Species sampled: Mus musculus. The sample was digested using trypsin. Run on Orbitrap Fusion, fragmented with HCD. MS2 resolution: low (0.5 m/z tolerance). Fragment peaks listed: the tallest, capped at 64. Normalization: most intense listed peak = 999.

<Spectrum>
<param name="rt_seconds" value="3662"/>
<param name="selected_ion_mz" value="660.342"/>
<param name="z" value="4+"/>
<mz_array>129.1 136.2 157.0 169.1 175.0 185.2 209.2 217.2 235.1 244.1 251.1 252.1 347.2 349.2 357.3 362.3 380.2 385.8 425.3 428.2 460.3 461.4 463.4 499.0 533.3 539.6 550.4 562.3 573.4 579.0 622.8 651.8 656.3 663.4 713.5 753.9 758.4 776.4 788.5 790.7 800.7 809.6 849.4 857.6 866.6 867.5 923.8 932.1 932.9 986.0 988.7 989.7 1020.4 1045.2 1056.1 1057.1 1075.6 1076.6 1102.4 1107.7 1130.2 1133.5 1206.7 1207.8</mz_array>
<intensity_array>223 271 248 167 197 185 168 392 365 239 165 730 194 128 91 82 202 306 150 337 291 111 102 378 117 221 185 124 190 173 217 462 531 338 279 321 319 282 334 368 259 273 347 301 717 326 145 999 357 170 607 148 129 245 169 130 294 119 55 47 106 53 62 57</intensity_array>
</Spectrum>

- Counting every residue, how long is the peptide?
  Residue count: 23.

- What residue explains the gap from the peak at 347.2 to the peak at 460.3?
  The distance between the peaks is 113.1, which fits the residue mass of leucine or isoleucine (L/I), 113.1.

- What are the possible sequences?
  NHQGLLLMDTTFRDAHQSLLATR
Chance of being right: 0.99
Also possible: none in contention

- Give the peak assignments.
  y1 175.0, b2-NH3 235.1, b2 252.1, y3 347.2, b3 380.2, y4 460.3, y4 13C 461.4, y8^2+ 463.4, y9^2+ 499.0, b5 550.4, b10^2+ 562.3, y5 573.4, b6 663.4, y20^3+ 753.9, y13^2+ 758.4, b7 776.4, y7 788.5, b15^2+ 857.6, y15^2+ 866.6, y16^2+ 932.1, y17^2+ 988.7, y18^2+ 1045.2, y20^2+ 1130.2, b11-H2O 1206.7, b11-H2O 13C 1207.8

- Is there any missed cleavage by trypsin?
  Missed sites: 1, after R13.

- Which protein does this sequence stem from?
  Pyruvate carboxylase, mitochondrial (Pc, Q05920), residues 559 to 581; it is shared, with other genes numbering 1.